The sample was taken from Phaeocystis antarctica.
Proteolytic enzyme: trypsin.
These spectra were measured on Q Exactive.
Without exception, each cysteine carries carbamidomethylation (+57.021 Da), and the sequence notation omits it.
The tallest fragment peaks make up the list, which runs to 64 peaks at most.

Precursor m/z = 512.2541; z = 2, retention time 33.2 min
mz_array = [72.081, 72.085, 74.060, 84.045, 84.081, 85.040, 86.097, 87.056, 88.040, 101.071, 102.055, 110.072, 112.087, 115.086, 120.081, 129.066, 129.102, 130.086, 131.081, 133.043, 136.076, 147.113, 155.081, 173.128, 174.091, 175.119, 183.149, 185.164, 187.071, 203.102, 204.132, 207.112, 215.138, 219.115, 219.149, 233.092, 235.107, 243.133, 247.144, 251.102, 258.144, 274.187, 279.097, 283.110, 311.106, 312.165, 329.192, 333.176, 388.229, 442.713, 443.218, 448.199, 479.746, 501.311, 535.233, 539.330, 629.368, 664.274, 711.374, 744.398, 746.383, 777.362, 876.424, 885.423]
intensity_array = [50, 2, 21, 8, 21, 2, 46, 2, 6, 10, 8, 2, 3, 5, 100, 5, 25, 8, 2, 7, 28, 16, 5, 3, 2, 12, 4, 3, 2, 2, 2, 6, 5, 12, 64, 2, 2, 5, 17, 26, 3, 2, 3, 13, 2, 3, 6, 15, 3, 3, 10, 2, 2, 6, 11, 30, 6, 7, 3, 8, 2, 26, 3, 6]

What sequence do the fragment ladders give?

In neutral form, the 2+ precursor at m/z 512.2541 has a mass of 1022.494 Da.

y series, read from the C-terminus, beginning at water plus a proton (19.018):
y1 147.113: +128.095 = K
y? 333.176: +186.063 = a gap consistent with W, or A + D, or E + G
y? 448.199: +115.023 = D
y? 535.233: +87.034 = S
y? 664.274: +129.041 = E
y? 777.362: +113.088 = L/I
y? 876.424: +99.062 = V
Subtract the last y ion from the whole peptide (MH+): 147.08 = F

These steps get as far as FVLESD[186.063]K, leaving the gaps open. L = Leu or Ile.

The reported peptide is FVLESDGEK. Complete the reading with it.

The gap of 186.063 is GE, calculated 186.064.
The whole peptide comes to 1022.492 Da, against 1022.494 measured.

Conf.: secure, 99%
Fragment assignments:
147.113: y1
333.176: y3
448.199: y4
535.233: y5
664.274: y6
777.362: y7
876.424: y8
247.144: b2
129.102: y1-H2O
130.086: y1-NH3
258.144: y2-H2O
219.149: a2
187.071: int. GE
215.138: int. LE-CO
243.133: int. LE
72.081: immonium V
84.045: immonium E-H2O
84.081: immonium K-NH3
86.097: immonium L/I
88.040: immonium D
102.055: immonium E
120.081: immonium F